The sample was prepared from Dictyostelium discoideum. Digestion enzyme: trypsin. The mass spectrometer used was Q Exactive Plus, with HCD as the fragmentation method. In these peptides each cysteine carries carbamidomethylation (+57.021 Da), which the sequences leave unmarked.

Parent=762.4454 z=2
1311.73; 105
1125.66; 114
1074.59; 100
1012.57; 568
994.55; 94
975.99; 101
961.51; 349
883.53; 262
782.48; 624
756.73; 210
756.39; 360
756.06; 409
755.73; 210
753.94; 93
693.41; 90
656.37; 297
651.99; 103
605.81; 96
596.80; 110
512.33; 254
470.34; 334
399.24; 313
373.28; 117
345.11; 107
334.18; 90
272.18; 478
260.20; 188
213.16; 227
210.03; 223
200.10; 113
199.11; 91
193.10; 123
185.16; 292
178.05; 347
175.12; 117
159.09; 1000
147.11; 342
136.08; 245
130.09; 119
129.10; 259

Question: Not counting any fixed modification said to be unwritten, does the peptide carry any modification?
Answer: No.

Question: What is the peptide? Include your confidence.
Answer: LVWIETPTNPLLK
Est. probability: 99%
Close rivals: none close

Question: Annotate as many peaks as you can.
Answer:
129.10  y1-H2O
130.09  y1-NH3
147.11  y1
159.09  imm W
185.16  a2
199.11  TP internal
213.16  b2
260.20  y2
373.28  y3
399.24  b3
470.34  y4
512.33  b4
656.37  y11²⁺
782.48  y7
883.53  y8
994.55  y9-H2O
1012.57  y9
1125.66  y10
1311.73  y11